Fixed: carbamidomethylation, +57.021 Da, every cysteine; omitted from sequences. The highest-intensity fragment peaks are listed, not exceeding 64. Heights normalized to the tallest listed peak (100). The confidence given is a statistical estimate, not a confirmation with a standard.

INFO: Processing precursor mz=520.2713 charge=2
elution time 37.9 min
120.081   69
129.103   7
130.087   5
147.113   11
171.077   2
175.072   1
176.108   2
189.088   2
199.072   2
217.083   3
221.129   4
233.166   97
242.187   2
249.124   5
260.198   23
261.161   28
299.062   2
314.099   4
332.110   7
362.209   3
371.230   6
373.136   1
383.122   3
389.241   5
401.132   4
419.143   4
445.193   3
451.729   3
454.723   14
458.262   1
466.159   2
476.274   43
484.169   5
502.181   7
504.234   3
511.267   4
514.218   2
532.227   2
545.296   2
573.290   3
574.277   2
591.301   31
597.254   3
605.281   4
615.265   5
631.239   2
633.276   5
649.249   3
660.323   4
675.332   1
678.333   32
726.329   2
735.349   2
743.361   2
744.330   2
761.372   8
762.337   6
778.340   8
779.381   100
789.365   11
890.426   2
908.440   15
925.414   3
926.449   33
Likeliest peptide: IFTSN[+0.9840]SEIK, confident, 99%
Modifications: deamidation on N5 | Formula: C46H74N10O17 | Calculated monoisotopic mass: 1038.5233 Da | Precursor error: +4.5 ppm | Explained intensity: 86% | Taxon: Homo sapiens | Neutral mass: 1038.528 Da | Residues whose order the peaks leave open: none
Ion assignments: 120.081 is immonium F, 129.103 is y_1-H2O, 130.087 is y_1-NH3, 147.113 is y_1, 171.077 is int. TS-H2O, 189.088 is int. TS, 199.072 is int. SE-H2O, 217.083 is int. SE, 221.129 is int. FT-CO, 233.166 is a_2, 242.187 is y_2-H2O, 249.124 is int. FT, 260.198 is y_2, 261.161 is b_2, 314.099 is int. N[+0.9840]SE-H2O, 332.110 is int. N[+0.9840]SE, 362.209 is b_3, 371.230 is y_3-H2O, 389.241 is y_3, 419.143 is int. SN[+0.9840]SE, 445.193 is int. N[+0.9840]SEI, 454.723 is y_8-H2O(2+), 458.262 is y_4-H2O, 476.274 is y_4, 511.267 is prec-H2O(2+), 573.290 is y_5-H2O, 574.277 is y_5-NH3, 591.301 is y_5, 660.323 is y_6-H2O, 678.333 is y_6, 761.372 is y_7-H2O, 762.337 is b_7-H2O, 779.381 is y_7, 908.440 is y_8-H2O, 926.449 is y_8

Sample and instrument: The biological source of the sample is Homo sapiens. The protein sample was treated with trypsin for digestion. Which fragmentation method? HCD.